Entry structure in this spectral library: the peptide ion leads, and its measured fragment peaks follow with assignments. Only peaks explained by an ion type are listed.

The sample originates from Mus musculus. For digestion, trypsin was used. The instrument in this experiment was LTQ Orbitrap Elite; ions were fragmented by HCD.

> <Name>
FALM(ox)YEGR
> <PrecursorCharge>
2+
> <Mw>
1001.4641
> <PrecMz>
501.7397
120.081=100 [Imm-F]
136.075=21 [Imm-Y]
157.133=16 [internal AL-CO]
158.092=9 [y1-NH3]
175.119=31 [y1]
185.128=6 [internal AL]
191.118=43 [a2]
219.113=36 [b2]
232.140=27 [y2]
332.198=4 [b3]
361.185=11 [y3]
507.222=3 [y4-NH3]
524.247=50 [y4]
607.285=39 [y5-CH4SO]
671.284=28 [y5]
720.368=44 [y6-CH4SO]
784.365=13 [y6]
791.409=15 [y7-CH4SO]
855.408=8 [y7]
END
Conf.: confident, 99%

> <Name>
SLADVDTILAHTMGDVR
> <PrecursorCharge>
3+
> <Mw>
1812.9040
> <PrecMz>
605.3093
110.072=3 [Imm-H]
159.077=2 [internal AD-CO]
173.129=100 [a2]
175.119=7 [y1]
187.071=4 [internal AD]
187.108=6 [internal DV-CO]
187.145=3 [internal TI-CO]
201.123=33 [b2]
209.102=3 [internal AH]
215.103=5 [internal DV]
215.139=2 [internal TI]
217.081=4 [internal DT]
257.161=2 [y2-NH3]
272.161=3 [b3]
274.187=57 [y2]
312.155=4 [internal DTI-H2O]
316.150=3 [internal VDT]
330.168=3 [internal DTI]
387.187=4 [b4]
401.165=3 [internal ADVD]
431.176=4 [internal DVDT]
443.718=3 [y8^2+]
500.255=2 [y9^2+]
577.276=4 [y5]
664.830=4 [y12^2+]
678.322=12 [y6]
807.396=3 [y15^2+]
807.899=5 [y15^2+ iso1]
815.378=22 [y7]
886.415=26 [y8]
999.498=25 [y9]
1112.579=5 [y10]
1328.662=2 [y12]
END
Conf.: confident, 99%

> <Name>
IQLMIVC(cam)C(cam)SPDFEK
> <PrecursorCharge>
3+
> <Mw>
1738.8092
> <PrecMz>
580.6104
120.080=35 [Imm-F]
129.102=26 [y1-H2O]
133.043=69 [Imm-C(cam)]
217.136=36 [internal LM-CO]
242.150=100 [b2]
245.131=53 [internal LM]
355.235=87 [b3]
486.277=38 [b4]
599.361=58 [b5]
635.307=81 [y5]
722.340=64 [y6]
882.370=60 [y7]
END
Conf.: confident, 99%

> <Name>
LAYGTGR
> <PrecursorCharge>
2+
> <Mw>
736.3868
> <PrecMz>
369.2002
112.087=9 [Imm-R-NH3]
131.081=3 [internal GT-CO]
136.075=100 [Imm-Y]
141.065=2 [internal GT-H2O]
157.109=3 [y1-H2O]
157.133=68 [a2]
158.092=26 [y1-NH3]
159.076=7 [internal GT]
175.119=31 [y1]
185.128=19 [b2]
193.096=2 [internal YG-CO]
198.087=7 [internal GTG-H2O]
207.113=13 [internal AY-CO]
215.114=23 [y2-NH3]
216.097=2 [internal GTG]
221.092=12 [internal YG]
232.140=9 [y2]
235.107=7 [internal AY]
292.129=4 [internal AYG]
304.129=2 [internal YGT-H2O]
315.180=2 [y3-H2O]
316.161=11 [y3-NH3]
322.140=4 [internal YGT]
333.188=10 [y3]
372.199=8 [y4-H2O]
373.183=15 [y4-NH3]
379.162=2 [internal YGTG]
390.209=72 [y4]
535.260=3 [y5-H2O]
536.247=11 [y5-NH3]
553.272=85 [y5]
606.299=2 [y6-H2O]
607.287=3 [y6-NH3]
624.308=48 [y6]
END
Conf.: confident, 99%